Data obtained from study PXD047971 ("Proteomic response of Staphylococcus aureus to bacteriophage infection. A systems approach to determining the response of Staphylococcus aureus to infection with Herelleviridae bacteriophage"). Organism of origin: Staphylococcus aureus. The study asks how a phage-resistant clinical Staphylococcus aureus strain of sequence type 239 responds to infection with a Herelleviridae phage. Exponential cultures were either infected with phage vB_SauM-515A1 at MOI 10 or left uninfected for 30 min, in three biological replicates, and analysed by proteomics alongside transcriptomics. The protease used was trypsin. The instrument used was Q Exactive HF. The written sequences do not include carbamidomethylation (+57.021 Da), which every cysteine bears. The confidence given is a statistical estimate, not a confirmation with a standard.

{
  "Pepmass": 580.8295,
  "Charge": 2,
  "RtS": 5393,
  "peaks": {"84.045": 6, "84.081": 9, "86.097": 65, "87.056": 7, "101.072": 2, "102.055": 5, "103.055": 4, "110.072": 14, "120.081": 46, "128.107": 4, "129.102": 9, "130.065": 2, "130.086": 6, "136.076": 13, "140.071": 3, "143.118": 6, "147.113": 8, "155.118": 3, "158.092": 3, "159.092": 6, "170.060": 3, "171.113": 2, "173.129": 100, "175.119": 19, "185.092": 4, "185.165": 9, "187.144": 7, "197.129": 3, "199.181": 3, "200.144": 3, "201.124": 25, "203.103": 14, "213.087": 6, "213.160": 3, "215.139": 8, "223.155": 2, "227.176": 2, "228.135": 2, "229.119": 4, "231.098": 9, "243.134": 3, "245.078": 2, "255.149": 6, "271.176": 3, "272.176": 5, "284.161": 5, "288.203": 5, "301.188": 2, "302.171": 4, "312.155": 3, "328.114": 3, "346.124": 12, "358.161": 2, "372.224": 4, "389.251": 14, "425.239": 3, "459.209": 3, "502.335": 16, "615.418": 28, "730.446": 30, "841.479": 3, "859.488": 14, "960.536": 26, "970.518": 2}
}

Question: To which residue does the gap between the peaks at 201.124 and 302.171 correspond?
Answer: The interval measures 101.047 and matches threonine (T), residue mass 101.048.

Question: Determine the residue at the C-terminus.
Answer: R = arginine.

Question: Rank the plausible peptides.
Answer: SLTEDLLTLR (prob. 99%)

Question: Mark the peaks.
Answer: 173.13 is a2, 86.10 is imm. L/I, 730.45 is y6, 615.42 is y5, 960.54 is y8, 201.12 is b2, 175.12 is y1, 502.34 is y4, 203.10 is TE-CO internal, 389.25 is y3, 859.49 is y7, 346.12 is TED internal, 231.10 is TE internal, 215.14 is LT internal, 187.14 is LT-CO internal, 84.05 is imm. E-H2O, 213.09 is TE-H2O internal, 284.16 is b3-H2O, 102.06 is imm. E, 288.20 is y2, 372.22 is y3-NH3, 229.12 is DL internal, 302.17 is b3, 841.48 is y7-H2O, 328.11 is TED-H2O internal, 271.18 is y2-NH3, 158.09 is y1-NH3, 197.13 is LT-H2O internal, 459.21 is LTED internal, 199.18 is LL-CO internal, 245.08 is ED internal, 358.16 is EDL internal, 227.18 is LL internal

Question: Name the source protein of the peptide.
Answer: Allophanate hydrolase subunit 1 (G0Y27_07475, A0A6G4Q2X2), residues 22 to 31 (not unique: other genes encoding it, 6).

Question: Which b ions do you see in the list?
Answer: b2 and b3.

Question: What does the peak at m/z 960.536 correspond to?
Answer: The ion y8 accounts for m/z 960.536: the last 8 residues (TEDLLTLR), charge 1+.